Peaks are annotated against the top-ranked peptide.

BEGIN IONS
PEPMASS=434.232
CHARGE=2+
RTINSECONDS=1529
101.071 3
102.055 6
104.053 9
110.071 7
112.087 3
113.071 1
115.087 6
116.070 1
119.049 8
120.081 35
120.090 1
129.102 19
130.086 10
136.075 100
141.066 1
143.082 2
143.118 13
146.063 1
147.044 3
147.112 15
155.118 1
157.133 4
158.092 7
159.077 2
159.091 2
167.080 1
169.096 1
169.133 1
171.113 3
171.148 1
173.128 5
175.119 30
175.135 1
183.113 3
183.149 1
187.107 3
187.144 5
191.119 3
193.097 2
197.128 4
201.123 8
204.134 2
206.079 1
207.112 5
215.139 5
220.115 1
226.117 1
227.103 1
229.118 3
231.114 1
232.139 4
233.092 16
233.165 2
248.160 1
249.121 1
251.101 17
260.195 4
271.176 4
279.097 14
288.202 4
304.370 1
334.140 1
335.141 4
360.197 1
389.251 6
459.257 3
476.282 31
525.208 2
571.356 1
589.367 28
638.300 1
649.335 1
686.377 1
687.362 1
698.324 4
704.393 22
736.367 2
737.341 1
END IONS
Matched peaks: {"175.119": "y1 +R", "288.202": "y2 +L", "389.251": "y3 +T", "476.282": "y4 +S", "589.367": "y5 +I", "704.393": "y6 +D", "279.097": "b2 +YD", "158.092": "y1-NH3", "271.176": "y2-NH3", "459.257": "y4-NH3", "571.356": "y5-H2O", "686.377": "y6-H2O", "687.362": "y6-NH3", "251.101": "a2", "173.128": "internal IS-CO", "183.113": "internal IS-H2O", "187.144": "internal TL-CO", "197.128": "internal TL-H2O", "201.123": "internal IS", "215.139": "internal TL", "229.118": "internal DI", "112.087": "imm. R-NH3", "136.075": "imm. Y"}
Assignment: YDISTLR 0.99
Elemental formula: C38H62N10O13 | Monoisotopic mass: 866.4498 Da | Explained intensity: 57% | Bond coverage: 6 of 6 | Protein match: Propionate--CoA ligase (PCOR1329_LOCUS18655, A0ABN9RCV4) | Precursor neutral mass: 866.449 Da | Order taken from the database: none

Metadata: This sample is of Prorocentrum donghaiense origin. Metaproteomic comparison of field-collected cells of the bloom-forming marine dinoflagellate Prorocentrum donghaiense at non-bloom, mid-bloom and late-bloom stages, asking how high biomass growth is sustained under low CO2 and inorganic nutrients. The deposited runs appear to be high-pH fractions of peptide samples. The sample: material: cells (field phytoplankton); setting: coastal sea, dinoflagellate bloom area; extract: tryptic peptides, high-pH reversed-phase fraction. Peptides were generated by digestion with trypsin. Fragmentation by HCD; spectra measured on Q Exactive HF.